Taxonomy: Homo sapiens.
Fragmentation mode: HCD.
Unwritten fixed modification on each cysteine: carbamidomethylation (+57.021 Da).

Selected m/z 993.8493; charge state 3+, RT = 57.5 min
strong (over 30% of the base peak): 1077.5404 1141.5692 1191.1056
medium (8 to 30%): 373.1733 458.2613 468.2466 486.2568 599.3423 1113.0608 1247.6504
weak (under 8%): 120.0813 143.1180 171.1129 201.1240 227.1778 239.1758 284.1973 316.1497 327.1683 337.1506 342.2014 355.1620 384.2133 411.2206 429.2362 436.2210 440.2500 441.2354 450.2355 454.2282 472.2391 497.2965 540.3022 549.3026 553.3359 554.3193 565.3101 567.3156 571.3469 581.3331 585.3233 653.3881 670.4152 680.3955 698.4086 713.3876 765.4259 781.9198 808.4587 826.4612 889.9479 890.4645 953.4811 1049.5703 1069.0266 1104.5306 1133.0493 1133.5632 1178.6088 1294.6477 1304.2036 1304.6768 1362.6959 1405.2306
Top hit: GLSDLLVGAPMFSEIRDEGQVTVYINR (very strong)
Chemical formula: C131H211N35O42S; Monoisotopic mass: 2978.5172 Da; Cleavages seen: 13 of 26; From protein: Integrin alpha-9 (ITGA9, Q13797); Taxon: Homo sapiens; Residues the ladder does not order: G1-L2, S3-D4, P10-F12, S13-E14, I15-D17, G19-V21, T22-V23, Y24-R27
Assignments:
- 120.0813: immonium F
- 143.1180: a2
- 171.1129: b2
- 201.1240: LS internal
- 227.1778: LL internal
- 316.1497: LSD internal
- 342.2014: DLL internal
- 355.1620: b4-H2O
- 373.1733: b4
- 429.2362: LSDL internal
- 458.2613: a5
- 468.2466: b5-H2O
- 486.2568: b5
- 565.3101: y4
- 571.3469: a6
- 581.3331: b6-H2O
- 599.3423: b6
- 670.4152: a7
- 680.3955: b7-H2O
- 698.4086: b7
- 765.4259: y6
- 781.9198: y13²⁺
- 808.4587: b9-H2O
- 826.4612: b9
- 889.9479: y15²⁺
- 1049.5703: y9
- 1069.0266: y18-NH3²⁺
- 1077.5404: y18²⁺
- 1104.5306: y19-NH3²⁺
- 1113.0608: y19²⁺
- 1133.0493: y20-NH3²⁺
- 1141.5692: y20²⁺
- 1178.6088: y10
- 1191.1056: y21²⁺
- 1247.6504: y22²⁺
- 1304.2036: y23²⁺
- 1405.2306: y25²⁺